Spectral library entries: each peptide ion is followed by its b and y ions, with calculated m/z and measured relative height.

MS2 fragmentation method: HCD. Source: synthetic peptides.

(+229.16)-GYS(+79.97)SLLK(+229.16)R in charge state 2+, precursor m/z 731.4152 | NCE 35
175.119(100) (y(1)),
287.192(48) (b(1)),
423.292(10) (y(5)++),
450.255(50) (b(2)),
532.377(20) (y(2)),
644.359(8) (b(7)++),
645.461(17) (y(3)),
758.545(13) (y(4)),
845.577(43) (y(5)),
930.453(3) (b(6)),
1287.711(4) (b(7))

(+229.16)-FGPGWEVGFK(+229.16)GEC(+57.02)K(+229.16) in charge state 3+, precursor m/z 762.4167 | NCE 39
376.276(59) (y(1)),
377.239(100) (b(1)),
434.260(76) (b(2)),
536.306(43) (y(2)),
540.318(21) (y(5)++),
588.334(35) (b(4)),
613.852(15) (y(6)++),
642.363(48) (y(7)++),
665.349(11) (y(3)),
691.897(59) (y(8)++),
722.370(60) (y(4)),
774.414(33) (b(5)),
782.440(25) (b(10)++),
849.458(16) (y(10)++),
875.472(27) (b(12)++),
877.969(14) (y(11)++),
903.456(50) (b(6)),
926.495(27) (y(12)++),
955.006(77) (y(13)++),
1002.525(20) (b(7)),
1059.546(9) (b(8)),
1079.628(12) (y(5)),
1226.697(10) (y(6)),
1283.718(23) (y(7)),
1382.787(9) (y(8))

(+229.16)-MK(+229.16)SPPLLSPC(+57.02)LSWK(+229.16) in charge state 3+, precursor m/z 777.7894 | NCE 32
359.738(3) (b(2)++),
361.211(2) (b(1)),
376.276(26) (y(1)),
403.254(15) (b(3)++),
451.780(4) (b(4)++),
461.755(2) (y(5)++),
500.307(3) (b(5)++),
510.281(47) (y(6)++),
553.797(10) (y(7)++),
556.849(66) (b(6)++),
562.355(29) (y(2)),
613.391(73) (b(7)++),
649.387(54) (y(3)),
656.907(100) (b(8)++),
705.433(2) (b(9)++),
718.469(5) (b(2)),
762.471(25) (y(4)),
763.934(9) (y(11)++),
785.448(14) (b(10)++),
805.501(15) (b(3)),
841.991(6) (b(11)++),
885.507(5) (b(12)++),
922.502(14) (y(5)),
986.079(1) (y(13)++),
1019.555(57) (y(6)),
1106.587(22) (y(7)),
1112.690(9) (b(6)),
1219.671(8) (y(8)),
1225.774(14) (b(7)),
1312.806(19) (b(8)),
1332.755(1) (y(9)),
1429.807(2) (y(10)),
1526.860(2) (y(11))

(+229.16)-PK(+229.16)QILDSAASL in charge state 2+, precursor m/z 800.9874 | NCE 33
132.102(2) (y(1)),
219.134(8) (y(2)),
290.171(2) (y(3)),
519.857(15) (b(5)++),
577.371(83) (b(6)++),
620.887(48) (b(7)++),
656.405(84) (b(8)++),
684.481(1) (b(2)),
691.924(100) (b(9)++),
735.440(48) (b(10)++),
812.539(2) (b(3)),
925.624(4) (b(4)),
1038.708(3) (b(5)),
1153.734(5) (b(6)),
1240.767(2) (b(7)),
1311.804(3) (b(8)),
1382.841(2) (b(9))

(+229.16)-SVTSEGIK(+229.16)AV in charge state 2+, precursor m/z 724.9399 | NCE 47
317.202(100) (b(1)),
416.271(49) (b(2)),
517.318(32) (b(3)),
546.381(31) (y(3)),
604.350(23) (b(4)),
630.882(5) (b(8)++),
659.465(5) (y(4)),
716.487(19) (y(5)),
733.393(33) (b(5)),
790.414(63) (b(6)),
903.498(17) (b(7)),
932.561(9) (y(7)),
1033.609(6) (y(8))

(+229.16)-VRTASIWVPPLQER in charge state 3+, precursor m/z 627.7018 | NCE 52
175.119(100) (y(1)),
243.174(14) (b(2)++),
293.697(7) (b(3)++),
304.162(21) (y(2)),
321.682(7) (y(5)++),
329.239(37) (b(1)),
370.208(3) (y(6)++),
372.732(56) (b(5)++),
429.274(17) (b(6)++),
432.220(26) (y(3)),
485.340(14) (b(2)),
522.314(17) (b(7)++),
545.304(30) (y(4)),
571.848(3) (b(8)++),
586.387(3) (b(3)),
642.357(66) (y(5)),
657.424(10) (b(4)),
739.410(49) (y(6)),
744.457(39) (b(5)),
838.478(4) (y(7)),
857.541(19) (b(6)),
1024.557(2) (y(8)),
1043.620(6) (b(7))